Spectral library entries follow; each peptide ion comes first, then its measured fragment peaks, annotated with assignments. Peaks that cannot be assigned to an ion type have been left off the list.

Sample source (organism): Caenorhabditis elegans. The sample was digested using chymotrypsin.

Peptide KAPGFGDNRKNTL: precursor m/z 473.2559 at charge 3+
127.0868 8 int PG-CO
132.1021 5 y1
155.0818 38 int PG
169.0974 5 b4-NH3++
172.1447 2 a2
177.1026 12 int GF-CO
182.1290 11 b2-H2O
188.1032 3 int NT-CO
200.1397 12 b2
205.0975 6 int GF
215.1396 3 y2-H2O
216.0983 5 int NT
226.1191 6 int APG
233.1500 12 y2
271.1518 2 int NR
302.1506 11 int PGF
320.1247 3 int FGD
329.1826 3 y3-H2O
359.1724 5 int PGFG
373.1891 2 int APGF
377.1461 3 int GFGD
399.2466 4 int NRK
475.2890 4 y4
513.2908 4 int NRKN
631.3908 4 y5
673.3316 2 b7
727.4214 5 y6-H2O
728.4081 7 y6-NH3
745.4329 58 y6
860.4601 12 y7
899.4706 5 y8-H2O
917.4808 58 y8
1047.5299 8 y9-NH3
1064.5511 43 y9
1103.5618 11 y10-H2O
1121.5717 100 y10
1200.6147 15 y11-H2O
1218.6257 95 y11
1272.6455 3 y12-NH3
1289.6632 8 y12
Confidence in the match: 0.99

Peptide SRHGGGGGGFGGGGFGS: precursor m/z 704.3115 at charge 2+
145.0608 12 y2-H2O
163.0713 17 y2
177.1026 22 int GF-CO
205.0971 26 int GF
227.1140 13 b2-NH3
229.0936 10 int GGGG
262.1187 8 int GGF
310.1406 9 y3
319.1394 9 int GGGF
362.1679 24 b9++
381.1998 18 b3
406.1731 10 y5-H2O
435.7025 22 b10++
512.2277 9 b13-H2O++
520.2195 9 y7-H2O
549.7463 82 b14++
552.2618 11 b6
609.2840 24 b7
651.7908 18 b16++
695.3310 13 a9
723.3303 40 b9
842.4033 80 a10
870.3992 38 b10
927.4206 60 b11
956.4413 12 a12
967.4104 10 b12-NH3
984.4438 73 b12
1013.4698 21 a13
1041.4622 100 b13
1070.4891 55 a14
1098.4824 100 b14
Confidence in the match: 0.99

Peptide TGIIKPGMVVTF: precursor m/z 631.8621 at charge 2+
120.0805 22 imm. F
155.0817 5 int PG
159.0765 10 b2
166.0864 67 y1
171.1493 3 int VV-CO
173.1286 12 int VT-CO
183.1131 3 int VT-H2O
199.1443 3 int VV
201.1236 22 int VT
226.1553 4 int KP
231.1148 3 int MV
242.1867 17 int IK
244.1655 5 a3
249.1237 19 y2-H2O
254.1499 2 b3-H2O
267.1344 100 y2
272.1609 72 b3
286.1226 27 int PGM
288.1371 3 int GMV
348.1925 4 y3-H2O
385.1908 55 int PGMV
414.2177 13 int KPGM
484.2594 40 int PGMVV
495.3288 3 b5-H2O
513.3386 6 b5
549.3223 3 b11++
585.3073 9 int PGMVVT
667.4122 3 b7
732.3773 4 y7-H2O
750.3857 11 y7
798.4548 57 b8
869.5259 7 a9
878.4811 11 y8
879.5071 6 b9-H2O
897.5229 92 b9
968.5973 4 a10
978.5774 2 b10-H2O
991.5662 5 y9
996.5902 20 b10
1079.6295 4 b11-H2O
Confidence in the match: 0.99

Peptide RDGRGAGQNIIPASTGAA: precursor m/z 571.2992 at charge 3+
161.0923 5 y2
186.0877 2 int GAG
218.1138 2 y3
230.1139 2 int TGA
238.1190 4 int PAS-H2O
256.1296 3 int PAS
272.1357 6 b2
574.2829 3 y7
798.3973 2 b8
884.4450 2 a9
895.4141 4 b9-NH3
912.4412 22 b9
997.5309 28 a10
1008.4985 4 b10-NH3
1025.5258 51 b10
1110.6150 23 a11
1121.5824 6 b11-NH3
1138.6094 100 b11
1235.6625 7 b12
1278.7034 10 a13
1306.6987 29 b13
1365.7350 5 y15-H2O
1375.7194 12 b14-H2O
1393.7314 11 b14
1466.7843 6 a15
1476.7678 3 b15-H2O
1494.7793 3 b15
1523.8044 10 a16
1533.7876 3 b16-H2O
1551.8000 21 b16
Confidence in the match: 0.99

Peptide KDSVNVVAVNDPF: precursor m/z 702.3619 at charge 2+
143.1178 3 int VA-CO
166.0862 3 y1
171.1129 5 int VA
185.0920 7 int DP-CO
213.0870 5 int DP
214.1187 7 int VN
216.1343 2 a2
226.1184 3 b2-H2O
230.0770 5 int ND
244.1293 7 b2
263.1393 100 y2
270.1818 3 int VVA
285.1560 2 int AVN
301.1512 2 int SVN
313.1499 1 b3-H2O
313.1870 5 int VNV
329.1460 5 int VND
371.7086 2 b7++
378.1662 8 y3
384.2246 4 int NVVA
400.1823 4 int AVND
400.2196 4 int SVNV
402.2346 2 a4
407.2270 1 b8++
412.2201 2 b4-H2O
416.1792 3 int DSVN
430.2303 3 b4
492.2102 2 y4
527.2462 8 b5-NH3
544.2736 5 b5
615.3478 7 a6
625.3325 4 b6-H2O
643.3422 20 b6
714.4147 3 a7
724.3978 2 b7-H2O
742.4112 18 b7
785.4510 3 a8
795.4420 2 b8-H2O
796.4228 2 b8-NH3
813.4483 16 b8
912.5164 9 b9
1026.5594 3 b10
1124.5586 4 b11-NH3
1141.5865 12 b11
Confidence in the match: 0.99